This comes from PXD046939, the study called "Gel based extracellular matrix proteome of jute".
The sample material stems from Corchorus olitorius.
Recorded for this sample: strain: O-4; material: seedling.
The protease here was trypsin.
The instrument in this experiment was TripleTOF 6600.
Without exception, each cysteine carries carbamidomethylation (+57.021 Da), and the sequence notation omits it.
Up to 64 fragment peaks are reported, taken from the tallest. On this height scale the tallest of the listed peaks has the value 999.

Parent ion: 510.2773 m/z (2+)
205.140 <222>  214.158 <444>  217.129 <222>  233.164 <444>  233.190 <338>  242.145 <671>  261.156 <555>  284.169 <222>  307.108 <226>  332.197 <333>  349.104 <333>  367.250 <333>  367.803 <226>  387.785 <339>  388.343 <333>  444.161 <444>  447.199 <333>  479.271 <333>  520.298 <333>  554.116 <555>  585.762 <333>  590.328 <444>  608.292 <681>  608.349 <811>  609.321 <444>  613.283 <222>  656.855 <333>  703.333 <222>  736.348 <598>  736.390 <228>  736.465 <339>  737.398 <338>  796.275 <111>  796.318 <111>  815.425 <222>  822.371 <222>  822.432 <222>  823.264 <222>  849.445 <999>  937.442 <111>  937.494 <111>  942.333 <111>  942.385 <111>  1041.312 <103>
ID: AVLQEFANK
Certainty: 0.99
Runners-up: nothing close
Formula: C46H74N12O14
Mass error: -4.6 ppm
Share of listed intensity explained: 24%
Bond coverage: 6 of 8
Species: Corchorus olitorius
Peaks accounted for: y(2) at 261.156, y(3) at 332.197, y(4) at 479.271, y(5) at 608.292, y(6) at 736.348, y(7) at 849.445